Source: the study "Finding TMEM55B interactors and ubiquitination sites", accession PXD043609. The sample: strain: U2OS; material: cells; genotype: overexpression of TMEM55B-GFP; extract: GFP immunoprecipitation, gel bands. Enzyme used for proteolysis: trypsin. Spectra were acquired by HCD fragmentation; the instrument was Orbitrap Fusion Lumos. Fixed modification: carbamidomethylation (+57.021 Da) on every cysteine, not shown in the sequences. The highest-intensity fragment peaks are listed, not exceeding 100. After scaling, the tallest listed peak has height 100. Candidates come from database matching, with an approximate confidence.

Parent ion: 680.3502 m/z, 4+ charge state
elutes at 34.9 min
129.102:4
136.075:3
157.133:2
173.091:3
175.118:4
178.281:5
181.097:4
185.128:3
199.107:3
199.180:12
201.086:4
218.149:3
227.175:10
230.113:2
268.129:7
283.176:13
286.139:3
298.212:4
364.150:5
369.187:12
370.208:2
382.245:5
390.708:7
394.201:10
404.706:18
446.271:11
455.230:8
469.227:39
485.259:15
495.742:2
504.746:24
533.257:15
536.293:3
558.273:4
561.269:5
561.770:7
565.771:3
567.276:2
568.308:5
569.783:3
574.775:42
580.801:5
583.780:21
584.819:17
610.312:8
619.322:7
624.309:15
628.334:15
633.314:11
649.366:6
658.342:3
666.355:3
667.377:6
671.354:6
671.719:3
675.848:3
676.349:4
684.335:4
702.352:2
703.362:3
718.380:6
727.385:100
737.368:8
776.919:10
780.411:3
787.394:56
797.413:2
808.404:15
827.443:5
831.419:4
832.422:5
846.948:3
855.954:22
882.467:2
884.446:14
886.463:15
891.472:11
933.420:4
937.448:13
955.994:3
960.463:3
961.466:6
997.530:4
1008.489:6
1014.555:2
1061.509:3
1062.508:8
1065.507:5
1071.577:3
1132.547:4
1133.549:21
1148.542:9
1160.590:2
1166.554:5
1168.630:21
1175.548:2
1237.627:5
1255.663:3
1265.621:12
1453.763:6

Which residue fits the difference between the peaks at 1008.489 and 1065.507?
Delta = 57.018; match: glycine (G) (residue mass 57.021).

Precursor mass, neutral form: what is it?
Taking the proton mass 1.00728 off the m/z and then multiplying by 4 gives 2717.372 Da.

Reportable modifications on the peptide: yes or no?
None to report.

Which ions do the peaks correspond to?
* 157.133 = int. LA-CO
* 173.091 = int. AE-CO
* 175.118 = y1
* 181.097 = int. PT-H2O
* 185.128 = int. LA
* 199.107 = int. PT
* 201.086 = int. AE
* 230.113 = int. AGT
* 268.129 = int. PTS-H2O
* 283.176 = int. PGK
* 286.139 = int. PTS
* 369.187 = b7++
* 370.208 = int. SPGK
* 382.245 = int. PGKV
* 394.201 = y7++
* 404.706 = b8++
* 446.271 = y4
* 469.227 = b9++
* 485.259 = y14+++
* 495.742 = b10-H2O++
* 504.746 = b10++
* 533.257 = b11++
* 536.293 = b4
* 568.308 = int. PTSPGK
* 574.775 = b12-H2O++
* 583.780 = b12++
* 584.819 = y11++
* 624.309 = b13-H2O++
* 628.334 = y12++
* 633.314 = b13++
* 675.848 = p-H2O++++
* 718.380 = y14-H2O++
* 727.385 = y14++
* 737.368 = b7
* 776.919 = y15++
* 780.411 = a8
* 787.394 = y7
* 808.404 = b8
* 827.443 = y16++
* 846.948 = y17-H2O++
* 855.954 = y17++
* 882.467 = y18-H2O++
* 886.463 = y8
* 891.472 = y18++
* 937.448 = b9
* 955.994 = y19++
* 997.530 = y9-NH3
* 1008.489 = b10
* 1014.555 = y9
* 1065.507 = b11
* 1071.577 = y10
* 1148.542 = b12-H2O
* 1166.554 = b12
* 1168.630 = y11
* 1237.627 = a13
* 1255.663 = y12
* 1265.621 = b13
* 1453.763 = y14

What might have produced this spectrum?
  HRELSGGAEAGTVPTSPGKVPEDSLAR | high